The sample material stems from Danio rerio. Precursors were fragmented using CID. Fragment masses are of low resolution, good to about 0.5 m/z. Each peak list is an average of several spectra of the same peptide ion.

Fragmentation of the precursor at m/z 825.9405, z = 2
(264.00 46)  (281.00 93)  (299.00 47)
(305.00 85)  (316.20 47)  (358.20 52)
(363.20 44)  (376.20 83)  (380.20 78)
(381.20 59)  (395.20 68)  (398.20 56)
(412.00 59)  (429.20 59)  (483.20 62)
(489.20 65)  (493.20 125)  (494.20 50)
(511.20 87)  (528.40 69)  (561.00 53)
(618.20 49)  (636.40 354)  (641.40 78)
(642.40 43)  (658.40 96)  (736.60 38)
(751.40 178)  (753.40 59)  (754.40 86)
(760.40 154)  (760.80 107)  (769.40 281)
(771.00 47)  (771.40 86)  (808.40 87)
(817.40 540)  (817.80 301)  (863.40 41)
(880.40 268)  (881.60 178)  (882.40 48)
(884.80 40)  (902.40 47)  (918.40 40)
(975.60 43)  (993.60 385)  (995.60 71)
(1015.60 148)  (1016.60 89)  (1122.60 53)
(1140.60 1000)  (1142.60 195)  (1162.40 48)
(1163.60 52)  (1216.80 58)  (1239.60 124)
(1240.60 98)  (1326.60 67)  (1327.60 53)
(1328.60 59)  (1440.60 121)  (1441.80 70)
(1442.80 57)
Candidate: IPNSVFLEDFLATGK
ID confidence: secure
Not ruled out: none in contention
PTMs: none
Explained intensity: 77%
Bonds covered: 12 of 14
Protein match: Acetoacetyl-CoA synthetase (aacs, A3QK15)
Location: 253-267
Explained peaks: 305.00 y3, 358.20 y4-H2O, 376.20 y4, 395.20 b4-NH3, 483.20 a5, 489.20 y5, 493.20 b5-H2O, 511.20 b5, 618.20 y6-H2O, 636.40 y6, 641.40 b6-NH3, 642.40 b6-NH3 13C, 658.40 b6, 751.40 y7, 753.40 b7-H2O, 754.40 b7-NH3, 760.40 y14-H2O(2+), 769.40 y14(2+), 771.40 b7, 817.40 precursor-H2O(2+), 817.80 precursor-NH3(2+), 863.40 y8-NH3, 880.40 y8, 881.60 y8 13C, 975.60 y9-H2O, 993.60 y9, 1015.60 b9, 1016.60 b9 13C, 1122.60 y10-H2O, 1140.60 y10, 1162.40 b10, 1239.60 y11, 1240.60 y11 13C, 1326.60 y12, 1327.60 y12 13C, 1328.60 b12-H2O, 1440.60 y13